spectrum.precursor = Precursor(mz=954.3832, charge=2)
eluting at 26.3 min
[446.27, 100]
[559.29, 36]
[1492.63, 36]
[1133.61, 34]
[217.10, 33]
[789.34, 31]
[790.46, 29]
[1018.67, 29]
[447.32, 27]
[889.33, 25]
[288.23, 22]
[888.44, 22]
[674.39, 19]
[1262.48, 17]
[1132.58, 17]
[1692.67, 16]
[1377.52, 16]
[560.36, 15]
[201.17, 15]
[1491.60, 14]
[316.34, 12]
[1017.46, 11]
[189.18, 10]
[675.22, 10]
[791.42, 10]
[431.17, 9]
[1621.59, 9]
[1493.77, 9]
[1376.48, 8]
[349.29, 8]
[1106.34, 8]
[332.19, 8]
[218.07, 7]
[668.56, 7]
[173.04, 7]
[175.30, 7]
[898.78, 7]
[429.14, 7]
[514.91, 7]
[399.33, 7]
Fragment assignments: [(175.30, "y(1) +R"), (349.29, "y(3) +SS"), (446.27, "y(4) +P"), (559.29, "y(5) +L"), (674.39, "y(6) +D"), (789.34, "y(7) +D"), (888.44, "y(8) +V"), (1017.46, "y(9) +E"), (1132.58, "y(10) +D"), (1376.48, "y(12) +DE"), (1491.60, "y(13) +D"), (217.10, "b(2) +SE"), (288.23, "b(3) +A"), (332.19, "y(3)-NH3"), (429.14, "y(4)-NH3"), (399.33, "b(4)-H2O"), (189.18, "a(2)"), (447.32, "y(4) isotope"), (560.36, "y(5) isotope"), (675.22, "y(6) isotope")]
Proposed peptide: SEAEDDEDEVDDLPSSR - 0.99
Elemental formula: C74H114N20O39
Theoretical neutral mass: 1906.7552 Da
Precursor mass error: -1.8 ppm
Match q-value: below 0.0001
Protein's organism: Homo sapiens
Neutral mass: 1906.752 Da
Order not fixed by the main ion series: S1-E2, D6-E7

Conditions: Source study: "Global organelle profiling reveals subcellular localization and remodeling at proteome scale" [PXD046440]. Species listed for the study: Homo sapiens and Human coronavirus OC43. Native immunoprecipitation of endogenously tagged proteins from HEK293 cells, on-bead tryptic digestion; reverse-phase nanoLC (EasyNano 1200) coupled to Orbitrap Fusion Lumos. The peptides result from digestion with trypsin. The fragmentation method was HCD, and the measurements were made on Orbitrap Fusion Lumos. Fragment masses are of low resolution, good to about 0.5 m/z.